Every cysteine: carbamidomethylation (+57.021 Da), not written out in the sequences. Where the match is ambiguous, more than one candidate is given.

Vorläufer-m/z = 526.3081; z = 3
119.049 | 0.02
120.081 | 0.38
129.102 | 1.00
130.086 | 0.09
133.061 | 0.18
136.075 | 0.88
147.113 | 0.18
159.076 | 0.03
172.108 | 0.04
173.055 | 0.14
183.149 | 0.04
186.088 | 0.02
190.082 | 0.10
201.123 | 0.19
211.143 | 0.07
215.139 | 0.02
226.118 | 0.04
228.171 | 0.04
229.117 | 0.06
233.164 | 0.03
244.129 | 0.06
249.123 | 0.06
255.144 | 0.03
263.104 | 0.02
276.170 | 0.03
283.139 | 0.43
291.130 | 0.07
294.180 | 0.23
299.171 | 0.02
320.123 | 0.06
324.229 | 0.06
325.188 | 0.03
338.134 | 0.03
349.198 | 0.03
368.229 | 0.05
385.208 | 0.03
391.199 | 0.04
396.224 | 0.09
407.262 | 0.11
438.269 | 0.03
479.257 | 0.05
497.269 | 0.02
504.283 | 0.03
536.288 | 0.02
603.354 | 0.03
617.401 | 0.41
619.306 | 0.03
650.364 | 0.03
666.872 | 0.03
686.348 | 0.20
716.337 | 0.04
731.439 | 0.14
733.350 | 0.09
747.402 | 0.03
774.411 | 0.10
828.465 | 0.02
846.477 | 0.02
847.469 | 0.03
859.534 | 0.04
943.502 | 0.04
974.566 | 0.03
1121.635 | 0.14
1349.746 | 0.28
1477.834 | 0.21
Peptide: VKDLFDKNPLLFK
Confidence: almost certain, 99%
Lower-ranked matches: n/a
Modified residues: none; Bonds covered: 10 of 12; Protein match: Ppx/GppA phosphatase family protein (SAMN05444388_10119, A0A1M5FMY7); Protein positions: 233-245; Taxon: Flavobacterium johnsoniae; Residues the ladder does not order: D3-L4, P9-L10
Peak labels:
120.081: imm. F
129.102: y1-H2O
130.086: y1-NH3
147.113: y1
211.143: b2-NH3
228.171: b2
276.170: y2-H2O
294.180: y2
324.229: internal-PLL
325.188: b3-H2O
391.199: internal-FDK
407.262: y3
438.269: b4-H2O
504.283: internal-KDLF
603.354: b5
617.401: y5
666.872: y11-NH3 2+
731.439: y6
828.465: b7-H2O
846.477: b7
859.534: y7
943.502: b8-NH3
974.566: y8
1121.635: y9
1349.746: y11
1477.834: y12

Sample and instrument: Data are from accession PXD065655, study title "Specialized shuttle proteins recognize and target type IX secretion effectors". The material is from Flavobacterium johnsoniae. Sample details: strain: CJ1827 (streptomycin-resistant derivative of ATCC 17061); material: cell lysate; medium: Casitone Yeast Extract (CYE); extract: anti-GFP co-immunoprecipitation after DSSO cross-linking. Enzyme used for proteolysis: trypsin. The experiment used Q Exactive Plus as its mass spectrometer. Peaks come from MaxQuant's processed lists, in which most multiply charged fragments are given as 1+.